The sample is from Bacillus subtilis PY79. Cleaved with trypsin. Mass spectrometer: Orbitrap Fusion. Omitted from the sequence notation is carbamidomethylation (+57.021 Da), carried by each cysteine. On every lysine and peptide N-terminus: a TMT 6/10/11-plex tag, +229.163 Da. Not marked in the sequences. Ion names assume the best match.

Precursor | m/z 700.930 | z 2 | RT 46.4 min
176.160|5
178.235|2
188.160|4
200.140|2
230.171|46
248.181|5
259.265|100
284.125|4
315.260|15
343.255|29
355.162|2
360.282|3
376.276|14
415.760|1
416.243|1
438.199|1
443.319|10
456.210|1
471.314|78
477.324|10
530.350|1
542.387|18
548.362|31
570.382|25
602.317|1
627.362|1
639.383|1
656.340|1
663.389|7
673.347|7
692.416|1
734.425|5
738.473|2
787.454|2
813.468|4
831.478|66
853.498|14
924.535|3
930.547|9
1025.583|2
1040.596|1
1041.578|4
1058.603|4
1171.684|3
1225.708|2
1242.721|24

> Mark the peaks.
230.171  tag ion
284.125  internal PAD
315.260  a1+
343.255  b1+
355.162  internal PADA
376.276  y1+
416.243  y6++
443.319  a2+
456.210  internal PADAT
471.314  b2+
477.324  y2+
530.350  y3-H2O+
542.387  a3+
548.362  y3+
570.382  b3+
663.389  y4+
692.416  precursor-NH3++
734.425  y5+
738.473  b5+
813.468  y6-H2O+
831.478  y6+
853.498  b6+
924.535  b7+
930.547  y7+
1025.583  b8+
1040.596  y8-H2O+
1041.578  y8-NH3+
1058.603  y8+

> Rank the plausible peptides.
LQVPADATK
How sure: 99%